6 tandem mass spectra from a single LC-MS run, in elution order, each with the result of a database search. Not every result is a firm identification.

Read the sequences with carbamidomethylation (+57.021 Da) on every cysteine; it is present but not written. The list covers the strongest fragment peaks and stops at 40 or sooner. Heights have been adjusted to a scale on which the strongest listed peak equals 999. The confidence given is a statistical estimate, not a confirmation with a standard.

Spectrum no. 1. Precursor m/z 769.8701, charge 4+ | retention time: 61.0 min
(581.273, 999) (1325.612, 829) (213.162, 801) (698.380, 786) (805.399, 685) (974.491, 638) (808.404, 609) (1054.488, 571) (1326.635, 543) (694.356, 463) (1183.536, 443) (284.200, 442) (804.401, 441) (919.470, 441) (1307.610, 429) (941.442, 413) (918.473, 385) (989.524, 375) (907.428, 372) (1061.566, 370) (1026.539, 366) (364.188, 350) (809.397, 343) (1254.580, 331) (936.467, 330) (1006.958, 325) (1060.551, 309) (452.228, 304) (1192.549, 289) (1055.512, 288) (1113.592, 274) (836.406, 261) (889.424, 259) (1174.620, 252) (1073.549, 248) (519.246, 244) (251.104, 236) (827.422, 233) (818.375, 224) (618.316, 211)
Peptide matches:
* AVEAAHTFFVANPEHMEMQQNIENYR	fairly confident, 90%
Modified residues: none | Precursor error: +17.7 ppm | Cleavages seen: 10 of 25
Peak assignments:
452.228 y3
581.273 y4
694.356 y5
808.404 y6
809.397 b8-H2O
827.422 b8
936.467 y7
941.442 b17++
974.491 b9
1006.958 b18++
1073.549 b10
1183.536 b21-NH3++

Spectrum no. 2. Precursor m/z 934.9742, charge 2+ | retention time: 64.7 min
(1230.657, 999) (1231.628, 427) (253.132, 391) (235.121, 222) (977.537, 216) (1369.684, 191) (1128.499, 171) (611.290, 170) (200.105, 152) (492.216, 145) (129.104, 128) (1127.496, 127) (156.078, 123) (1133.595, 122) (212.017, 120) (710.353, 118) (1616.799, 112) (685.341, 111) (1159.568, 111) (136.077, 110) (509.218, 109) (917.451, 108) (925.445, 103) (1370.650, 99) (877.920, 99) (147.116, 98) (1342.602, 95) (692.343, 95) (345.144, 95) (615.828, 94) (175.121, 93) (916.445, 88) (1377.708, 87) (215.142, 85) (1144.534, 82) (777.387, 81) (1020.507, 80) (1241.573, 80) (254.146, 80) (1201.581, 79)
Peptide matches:
* ITGLDPAGPMFEGADIHK	fairly confident, 90%
Modified residues: none | Precursor error: +10.7 ppm | Cleavages seen: 6 of 17
Peak assignments:
129.104 y1-H2O
147.116 y1
215.142 b2
254.146 b3-H2O
685.341 y13++
916.445 y8
1144.534 y10
1201.581 y11
1369.684 y13

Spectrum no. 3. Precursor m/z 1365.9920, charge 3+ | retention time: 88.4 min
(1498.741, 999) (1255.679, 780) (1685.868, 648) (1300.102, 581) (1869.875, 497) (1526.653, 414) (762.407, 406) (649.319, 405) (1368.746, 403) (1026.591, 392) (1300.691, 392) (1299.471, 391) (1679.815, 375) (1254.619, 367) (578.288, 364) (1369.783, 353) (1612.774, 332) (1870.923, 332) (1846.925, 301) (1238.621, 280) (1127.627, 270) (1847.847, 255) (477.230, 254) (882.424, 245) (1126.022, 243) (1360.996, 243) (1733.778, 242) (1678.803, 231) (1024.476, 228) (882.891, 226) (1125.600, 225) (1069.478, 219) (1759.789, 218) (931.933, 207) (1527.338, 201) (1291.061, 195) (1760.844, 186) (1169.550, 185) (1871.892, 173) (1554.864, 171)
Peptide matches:
* SNNTSKPSHSVDAHTAEVNCLSFNPYSEFILATGSADK	tentative, 60%
Peak assignments:
477.230 y5
578.288 y6
649.319 y7
762.407 y8
931.933 b18++
1238.621 y12
1291.061 b24-NH3++
1498.741 y14
1612.774 y15
1759.789 b32++

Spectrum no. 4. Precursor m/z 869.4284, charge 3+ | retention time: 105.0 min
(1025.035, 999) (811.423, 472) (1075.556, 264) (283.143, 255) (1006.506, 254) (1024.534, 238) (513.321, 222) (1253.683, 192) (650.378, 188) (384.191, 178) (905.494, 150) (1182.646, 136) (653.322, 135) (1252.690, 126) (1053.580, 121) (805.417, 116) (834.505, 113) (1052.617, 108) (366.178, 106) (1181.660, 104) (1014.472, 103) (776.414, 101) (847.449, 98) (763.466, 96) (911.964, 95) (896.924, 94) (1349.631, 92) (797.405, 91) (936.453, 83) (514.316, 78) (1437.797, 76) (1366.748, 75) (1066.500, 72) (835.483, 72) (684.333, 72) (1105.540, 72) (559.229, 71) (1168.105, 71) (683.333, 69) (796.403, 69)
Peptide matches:
* TENSLVGLPSCVDEVTECNLELK	tentative, 60%
Peak assignments:
683.333 b7-H2O
684.333 b7-NH3
797.405 b8-NH3
896.924 y15++
1006.506 y8
1105.540 y9
1349.631 y11

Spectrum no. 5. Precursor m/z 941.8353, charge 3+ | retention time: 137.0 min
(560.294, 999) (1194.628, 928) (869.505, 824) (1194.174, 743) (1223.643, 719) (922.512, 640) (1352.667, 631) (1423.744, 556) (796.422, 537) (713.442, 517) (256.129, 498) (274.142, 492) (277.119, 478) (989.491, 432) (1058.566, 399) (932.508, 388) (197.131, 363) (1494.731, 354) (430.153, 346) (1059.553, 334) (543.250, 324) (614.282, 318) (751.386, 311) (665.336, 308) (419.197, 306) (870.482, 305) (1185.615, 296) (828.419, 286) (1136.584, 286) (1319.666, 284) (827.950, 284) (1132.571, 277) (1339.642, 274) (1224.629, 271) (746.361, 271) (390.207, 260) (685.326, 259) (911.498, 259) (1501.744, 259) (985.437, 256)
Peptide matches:
* SVSYPSLLSHITSSLMNHPVIPMANK	tentative, 60%
Peak assignments:
256.129 b3-H2O
274.142 b3
419.197 b4-H2O
543.250 y5-NH3
560.294 y5
869.505 y8
1132.571 b21++
1136.584 y21-H2O++
1185.615 y22-NH3++

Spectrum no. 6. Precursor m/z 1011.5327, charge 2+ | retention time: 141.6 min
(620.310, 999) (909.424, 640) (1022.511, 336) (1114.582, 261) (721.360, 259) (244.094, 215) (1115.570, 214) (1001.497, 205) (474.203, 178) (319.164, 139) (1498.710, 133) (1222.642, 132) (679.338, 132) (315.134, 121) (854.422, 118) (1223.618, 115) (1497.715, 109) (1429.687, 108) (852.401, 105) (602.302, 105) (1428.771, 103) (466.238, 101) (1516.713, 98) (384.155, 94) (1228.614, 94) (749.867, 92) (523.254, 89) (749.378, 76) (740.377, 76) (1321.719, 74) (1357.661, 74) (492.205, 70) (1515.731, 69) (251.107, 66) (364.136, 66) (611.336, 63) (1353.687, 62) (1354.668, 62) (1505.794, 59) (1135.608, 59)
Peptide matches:
* ANEAMAIDTLLISDELFR	tentative, 60%
Peak assignments:
315.134 b3
679.338 y5
1321.719 y11
1505.794 y13
Probably mixed in: GVFHGIENFINEASYMSILGMTPGFGDK [z=3] - y3 319.164, y5 523.254, b7 740.377, b11 1228.614, b12 1357.661, b14 1515.731, y14 1516.713

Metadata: The sample is from Homo sapiens. Human proximal tubular HK-2 cells were exposed to sodium oxalate (with sodium selenite also studied) to investigate oxalate-induced injury and ferroptosis by label-free proteomics. These runs hold untreated HK-2 cells and sodium oxalate-treated cells, three replicates each. Experimental condition: strain: HK-2; material: cells; treatment: sodium oxalate. The protease here was trypsin. Precursors were fragmented using HCD; instrument: Q Exactive.